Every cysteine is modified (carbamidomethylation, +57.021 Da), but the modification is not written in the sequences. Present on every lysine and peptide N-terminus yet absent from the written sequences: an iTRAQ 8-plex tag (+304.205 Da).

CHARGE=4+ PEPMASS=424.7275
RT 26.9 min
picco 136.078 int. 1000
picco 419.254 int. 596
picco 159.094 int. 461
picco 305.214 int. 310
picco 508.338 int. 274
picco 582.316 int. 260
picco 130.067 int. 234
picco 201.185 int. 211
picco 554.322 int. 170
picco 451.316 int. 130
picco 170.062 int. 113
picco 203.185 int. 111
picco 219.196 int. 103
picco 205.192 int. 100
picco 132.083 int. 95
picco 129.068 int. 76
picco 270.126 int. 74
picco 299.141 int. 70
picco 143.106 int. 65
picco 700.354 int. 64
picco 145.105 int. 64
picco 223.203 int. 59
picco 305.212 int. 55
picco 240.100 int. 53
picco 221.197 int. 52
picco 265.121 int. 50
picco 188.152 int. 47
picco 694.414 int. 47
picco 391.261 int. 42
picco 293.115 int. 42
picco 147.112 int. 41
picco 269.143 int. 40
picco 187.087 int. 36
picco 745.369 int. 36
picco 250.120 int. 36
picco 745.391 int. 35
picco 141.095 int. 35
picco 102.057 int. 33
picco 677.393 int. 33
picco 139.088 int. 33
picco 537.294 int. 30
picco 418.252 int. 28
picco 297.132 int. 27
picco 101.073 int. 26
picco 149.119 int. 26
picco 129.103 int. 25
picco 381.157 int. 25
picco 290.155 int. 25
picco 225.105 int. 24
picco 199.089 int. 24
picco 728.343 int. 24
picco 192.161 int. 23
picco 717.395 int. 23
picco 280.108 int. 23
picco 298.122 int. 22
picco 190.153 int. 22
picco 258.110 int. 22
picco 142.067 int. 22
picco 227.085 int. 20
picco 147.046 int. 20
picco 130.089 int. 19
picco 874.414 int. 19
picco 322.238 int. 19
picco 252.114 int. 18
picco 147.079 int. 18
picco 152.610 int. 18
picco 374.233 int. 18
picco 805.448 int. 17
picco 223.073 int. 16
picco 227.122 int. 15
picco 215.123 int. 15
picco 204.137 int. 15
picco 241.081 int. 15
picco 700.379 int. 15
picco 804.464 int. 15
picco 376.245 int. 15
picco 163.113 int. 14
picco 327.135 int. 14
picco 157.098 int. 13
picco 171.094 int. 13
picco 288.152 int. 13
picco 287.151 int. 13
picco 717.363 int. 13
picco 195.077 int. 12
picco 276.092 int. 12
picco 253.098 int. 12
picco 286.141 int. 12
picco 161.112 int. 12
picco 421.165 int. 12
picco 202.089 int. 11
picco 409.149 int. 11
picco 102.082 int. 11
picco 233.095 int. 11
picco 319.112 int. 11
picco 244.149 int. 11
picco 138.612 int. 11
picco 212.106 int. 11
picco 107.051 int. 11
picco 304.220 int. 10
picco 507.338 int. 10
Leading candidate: NYYEQWGK (0.99)
Backbone bonds with an ion: 6 of 7; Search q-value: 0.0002; From protein: Heterogeneous nuclear ribonucleoproteins A2/B1 (HNRNPA2B1, A0ABI7XMH4); Order not shown by the fragments: Y3-E4
Fragment ions:
  451.32 y1
  508.34 y2
  694.41 y3
  419.25 b1
  582.32 b2
  874.41 b4
  677.39 y3-17
  804.46 y4-18
  805.45 y4-17
  728.34 b3-17
  391.26 a1
  554.32 a2
  327.14 internal YY
  136.08 Y immonium
  159.09 W immonium
  305.21 whole tag

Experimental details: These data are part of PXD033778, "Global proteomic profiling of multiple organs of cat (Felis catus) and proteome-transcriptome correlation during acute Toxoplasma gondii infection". The sample comes from Felis catus. Recorded for this sample: time: 7 days post-infection. Protease used: trypsin. Recorded on TripleTOF 5600.